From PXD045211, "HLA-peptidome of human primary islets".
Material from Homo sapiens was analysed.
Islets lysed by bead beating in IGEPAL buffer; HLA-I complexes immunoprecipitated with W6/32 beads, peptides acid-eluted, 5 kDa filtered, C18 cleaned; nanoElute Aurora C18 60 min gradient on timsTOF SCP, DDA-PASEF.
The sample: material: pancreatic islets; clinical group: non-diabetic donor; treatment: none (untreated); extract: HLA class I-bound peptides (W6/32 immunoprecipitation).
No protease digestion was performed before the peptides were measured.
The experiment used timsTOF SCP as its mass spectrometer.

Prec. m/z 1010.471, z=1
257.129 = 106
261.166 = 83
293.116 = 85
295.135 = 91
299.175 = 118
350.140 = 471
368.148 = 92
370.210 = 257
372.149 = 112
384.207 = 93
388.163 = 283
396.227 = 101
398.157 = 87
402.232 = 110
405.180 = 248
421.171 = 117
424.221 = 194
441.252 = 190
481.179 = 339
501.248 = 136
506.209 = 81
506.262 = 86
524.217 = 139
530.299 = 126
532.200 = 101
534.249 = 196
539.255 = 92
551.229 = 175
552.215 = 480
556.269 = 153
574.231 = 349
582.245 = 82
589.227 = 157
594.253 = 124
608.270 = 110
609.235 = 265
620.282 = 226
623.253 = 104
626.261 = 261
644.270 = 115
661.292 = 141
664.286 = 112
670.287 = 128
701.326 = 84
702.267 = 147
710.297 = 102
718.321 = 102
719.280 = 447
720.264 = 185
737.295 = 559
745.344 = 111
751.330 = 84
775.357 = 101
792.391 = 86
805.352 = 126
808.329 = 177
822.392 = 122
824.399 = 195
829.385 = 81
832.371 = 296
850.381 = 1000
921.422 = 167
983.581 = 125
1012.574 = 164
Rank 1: GEYMAGQLAA
Assignment confidence: 99%
Chemical formula: C43H67N11O15S
Explained intensity: 50%
Backbone bonds with an ion: 8 of 9
Source protein: Threonylcarbamoyladenosine tRNA methylthiotransferase (CDKAL1, Q5VV42)
Residues: 80-89
Protein's organism: Homo sapiens
Annotation: internal AGQ at 257.129, internal EY at 293.116, internal GQL at 299.175, b3 at 350.140, internal AGQL at 370.210, internal MAGQ at 388.163, y4 at 402.232, b4 at 481.179, a5 at 524.217, y6 at 530.299, b5 at 552.215, b6 at 609.235, b7-H2O at 719.280, b7-NH3 at 720.264, b7 at 737.295, a8 at 822.392, y8 at 824.399, b8-H2O at 832.371, b8 at 850.381, b9 at 921.422